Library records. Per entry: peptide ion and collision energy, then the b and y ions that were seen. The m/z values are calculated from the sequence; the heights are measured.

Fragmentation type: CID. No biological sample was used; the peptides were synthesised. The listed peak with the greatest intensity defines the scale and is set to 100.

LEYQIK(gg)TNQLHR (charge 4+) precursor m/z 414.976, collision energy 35
175.119: 2 y1 / 243.134: 16 b2 / 312.178: 6 y2 / 334.185: 2 y5++ / 337.521: 9 y7+++ / 375.216: 12 y8+++ / 384.709: 25 y6++ / 406.197: 10 b3 / 425.262: 4 y3 / 445.243: 1 b6++ /
472.257: 100 y10+++ / 495.766: 1 b7++ / 505.778: 17 y7++ / 515.271: 9 y11+++ / 534.256: 6 b4 / 553.320: 5 y4 / 562.320: 13 y8++ / 616.817: 1 b9++ / 626.349: 2 y9++ / 647.340: 3 b5

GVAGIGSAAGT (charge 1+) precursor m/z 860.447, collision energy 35
398.240: 5 b5 / 455.261: 5 b6 / 463.215: 8 y6 / 542.293: 6 b7 / 576.299: 5 y7 / 613.330: 46 b8 / 633.320: 35 y8 / 684.367: 100 b9 / 704.357: 36 y9 / 741.389: 77 b10

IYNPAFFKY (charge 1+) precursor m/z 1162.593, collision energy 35
391.198: 3 b3 / 457.245: 10 y3 / 488.250: 1 b4 / 559.287: 10 b5 / 604.313: 23 y4 / 675.350: 2 y5 / 706.356: 42 b6 / 772.403: 100 y6 / 853.424: 61 b7 / 886.446: 34 y7 /
981.519: 19 b8 / 1049.509: 4 y8

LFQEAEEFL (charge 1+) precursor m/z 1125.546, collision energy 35
518.261: 3 b4 / 589.298: 7 b5 / 608.293: 2 y5 / 718.341: 15 b6 / 737.335: 5 y6 / 847.383: 52 b7 / 865.394: 10 y7 / 994.452: 100 b8 / 1012.462: 1 y8

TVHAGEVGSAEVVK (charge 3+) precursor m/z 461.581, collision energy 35
147.113: 5 y1 / 173.128: 7 y3++ / 201.123: 7 b2 / 246.181: 4 y2 / 273.168: 2 y5++ / 298.145: 14 b6++ / 316.684: 22 y6++ / 345.250: 62 y3 / 347.680: 100 b7++ / 376.190: 32 b8++ /
394.729: 22 y8++ / 409.219: 3 b4 / 419.706: 21 b9++ / 466.241: 2 b5 / 474.292: 17 y4 / 519.746: 5 b11++ / 545.329: 35 y5 / 569.280: 13 b12++ / 591.809: 4 y12++ / 595.283: 77 b6 /
618.815: 10 b13++ / 632.361: 43 y6 / 689.383: 88 y7 / 694.352: 58 b7 / 751.373: 10 b8 / 788.451: 2 y8 / 838.405: 1 b9

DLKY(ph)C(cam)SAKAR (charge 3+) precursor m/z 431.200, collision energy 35
229.118: 6 b2 / 246.156: 6 y2 / 346.679: 3 y6++ / 374.251: 10 y3 / 380.640: 3 b5++ / 424.156: 6 b6++ / 445.288: 3 y4 / 468.194: 42 y7++ / 523.722: 6 b8++ / 532.320: 100 y5 /
588.783: 6 y9++

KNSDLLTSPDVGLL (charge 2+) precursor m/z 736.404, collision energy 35
243.145: 3 b2 / 245.186: 5 y2 / 302.207: 7 y3 / 330.177: 2 b3 / 401.276: 10 y4 / 430.230: 2 b8++ / 445.204: 5 b4 / 516.303: 7 y5 / 536.269: 2 b10++ / 558.288: 21 b5 /
585.804: 4 b11++ / 613.356: 100 y6 / 614.314: 33 b12++ / 670.856: 93 b13++ / 671.372: 96 b6 / 700.388: 99 y7 / 772.420: 87 b7 / 801.435: 39 y8 / 859.452: 81 b8 / 914.519: 24 y9 /
956.505: 2 b9 / 1027.603: 4 y10 / 1071.532: 8 b10 / 1142.630: 2 y11 / 1170.600: 44 b11 / 1227.622: 20 b12 / 1229.662: 3 y12 / 1340.706: 3 b13 / 1343.705: 2 y13

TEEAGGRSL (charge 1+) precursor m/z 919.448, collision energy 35
360.140: 7 b3 / 431.177: 3 b4 / 432.257: 4 y4 / 488.199: 3 b5 / 489.278: 6 y5 / 545.220: 1 b6 / 560.315: 96 y6 / 689.358: 100 y7 / 701.321: 52 b7 / 788.353: 15 b8 /
818.400: 5 y8

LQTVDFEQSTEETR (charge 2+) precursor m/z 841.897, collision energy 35
242.150: 5 b2 / 276.167: 8 y2 / 343.198: 9 b3 / 405.209: 9 y3 / 425.699: 2 y7++ / 442.266: 3 b4 / 534.252: 15 y4 / 557.293: 11 b5 / 635.299: 21 y5 / 670.802: 1 y11++ /
704.361: 12 b6 / 721.326: 15 y12++ / 722.332: 54 y6 / 785.355: 9 y13++ / 833.404: 54 b7 / 850.390: 35 y7 / 961.463: 19 b8 / 979.433: 52 y8 / 1048.495: 6 b9 / 1126.501: 53 y9 /
1149.542: 6 b10 / 1241.528: 100 y10 / 1278.585: 6 b11 / 1340.596: 35 y11 / 1407.627: 8 b12 / 1441.644: 84 y12 / 1508.675: 5 b13

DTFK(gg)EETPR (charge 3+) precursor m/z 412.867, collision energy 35
175.119: 2 y1 / 187.113: 1 y3++ / 217.082: 20 b2 / 251.635: 2 y4++ / 272.172: 15 y2 / 303.648: 9 b4++ / 316.156: 5 y5++ / 364.150: 3 b3 / 368.169: 17 b5++ / 373.219: 27 y3 /
432.690: 10 b6++ / 437.225: 19 y6++ / 483.214: 10 b7++ / 502.262: 28 y4 / 510.759: 100 y7++ / 531.741: 4 b8++ / 561.283: 51 y8++ / 606.288: 5 b4 / 631.305: 6 y5 / 735.331: 3 b5